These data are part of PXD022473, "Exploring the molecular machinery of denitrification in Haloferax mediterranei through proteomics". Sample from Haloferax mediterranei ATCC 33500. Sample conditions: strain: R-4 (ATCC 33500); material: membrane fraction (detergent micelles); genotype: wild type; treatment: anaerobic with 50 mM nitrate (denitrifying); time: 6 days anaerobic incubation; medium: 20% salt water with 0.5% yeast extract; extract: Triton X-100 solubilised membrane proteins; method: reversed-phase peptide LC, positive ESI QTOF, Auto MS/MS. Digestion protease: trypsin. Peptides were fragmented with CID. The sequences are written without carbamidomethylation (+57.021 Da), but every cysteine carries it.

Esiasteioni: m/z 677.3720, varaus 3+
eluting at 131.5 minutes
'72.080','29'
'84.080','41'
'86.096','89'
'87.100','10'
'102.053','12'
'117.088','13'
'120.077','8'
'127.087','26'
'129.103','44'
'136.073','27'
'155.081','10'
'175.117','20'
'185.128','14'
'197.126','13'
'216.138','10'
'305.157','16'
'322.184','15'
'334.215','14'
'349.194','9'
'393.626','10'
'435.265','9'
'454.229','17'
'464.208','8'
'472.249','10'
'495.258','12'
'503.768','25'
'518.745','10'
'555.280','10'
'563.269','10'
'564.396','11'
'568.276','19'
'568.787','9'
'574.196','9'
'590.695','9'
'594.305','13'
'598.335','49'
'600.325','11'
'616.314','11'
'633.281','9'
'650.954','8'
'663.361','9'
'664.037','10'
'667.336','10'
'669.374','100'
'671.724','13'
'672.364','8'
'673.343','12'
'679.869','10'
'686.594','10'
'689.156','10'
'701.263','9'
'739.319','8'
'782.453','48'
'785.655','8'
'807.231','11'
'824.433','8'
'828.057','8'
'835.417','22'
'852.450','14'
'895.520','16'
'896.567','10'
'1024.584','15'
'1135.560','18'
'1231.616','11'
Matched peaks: imm. V 72.080, imm. K-NH3 84.080, imm. L/I 86.096, imm. L/I M+1 87.100, imm. Y 136.073, y1 175.117, LA internal 185.128, b2 216.138, y2-NH3 305.157, y2 322.184, y3 435.265, b8-NH3²⁺ 495.258, b8²⁺ 503.768, b5-H2O 555.280, b9²⁺ 568.276, y4 598.335, b10-NH3²⁺ 616.314, y5 669.374, b6 672.364, y10²⁺ 679.869, y6 782.453, b7 835.417, y8 1024.584, b9 1135.560, b10-NH3 1231.616
Best candidate: SKIDEVYK[+43.0058]ELLAYLFR
Reliability: 90%
PTMs: carbamylation on K8; Molecular formula: C95H148N22O27; Precursor error: +2.8 ppm; Share of listed intensity explained: 58%; Protein's organism: Haloferax mediterranei; Neutral mass: 2029.094 Da